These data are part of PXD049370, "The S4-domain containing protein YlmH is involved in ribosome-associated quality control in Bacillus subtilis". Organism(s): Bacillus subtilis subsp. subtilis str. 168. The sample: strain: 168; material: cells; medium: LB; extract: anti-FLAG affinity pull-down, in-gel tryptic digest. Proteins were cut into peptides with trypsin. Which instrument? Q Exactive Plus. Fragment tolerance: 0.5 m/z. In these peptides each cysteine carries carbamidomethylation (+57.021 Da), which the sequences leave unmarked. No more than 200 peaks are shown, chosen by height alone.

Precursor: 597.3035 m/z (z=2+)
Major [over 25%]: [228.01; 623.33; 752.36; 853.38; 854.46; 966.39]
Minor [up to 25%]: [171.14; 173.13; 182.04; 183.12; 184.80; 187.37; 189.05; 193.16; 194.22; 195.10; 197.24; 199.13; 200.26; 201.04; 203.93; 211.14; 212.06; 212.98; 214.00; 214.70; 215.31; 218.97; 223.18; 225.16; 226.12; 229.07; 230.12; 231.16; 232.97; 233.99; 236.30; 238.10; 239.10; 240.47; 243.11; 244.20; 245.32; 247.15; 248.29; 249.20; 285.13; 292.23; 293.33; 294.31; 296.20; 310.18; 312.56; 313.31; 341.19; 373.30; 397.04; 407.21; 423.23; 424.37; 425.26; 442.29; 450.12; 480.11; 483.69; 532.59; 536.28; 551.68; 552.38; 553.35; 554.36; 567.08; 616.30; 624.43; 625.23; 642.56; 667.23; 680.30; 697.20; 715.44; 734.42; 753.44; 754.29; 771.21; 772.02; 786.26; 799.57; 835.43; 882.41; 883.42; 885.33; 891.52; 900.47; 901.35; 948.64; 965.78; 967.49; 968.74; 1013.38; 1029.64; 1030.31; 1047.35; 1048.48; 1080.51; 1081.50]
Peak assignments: 294.31 is y2 +FK | 423.23 is y3 +E | 552.38 is y4 +E | 623.33 is y5 +A | 752.36 is y6 +E | 853.38 is y7 +T | 966.39 is y8 +I | 1080.51 is y9 +N | 228.01 is b2 +LN | 341.19 is b3 +I | 442.29 is b4 +T | 900.47 is b8 | 1047.35 is b9 +F | 734.42 is y6-H2O | 835.43 is y7-H2O | 211.14 is b2-NH3 | 425.26 is b4-NH3 | 882.41 is b8-H2O | 313.31 is a3 | 624.43 is y5 M+1 | 753.44 is y6 M+1 | 854.46 is y7 M+1 | 901.35 is b8 M+1 | 967.49 is y8 M+1 | 1048.48 is b9 M+1 | 1081.50 is y9 M+1
Proposed peptides: {"LNITEAEEFK": 0.99}
Modifications: none | Chemical formula: C53H84N12O19 | Monoisotopic mass: 1192.5976 Da | Intensity explained: 71% | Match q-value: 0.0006 | Source protein: Ribonuclease R (rnr, O32231) | Residues: 31-40 | Organism: Bacillus subtilis | Specificity: one end was not made by the enzyme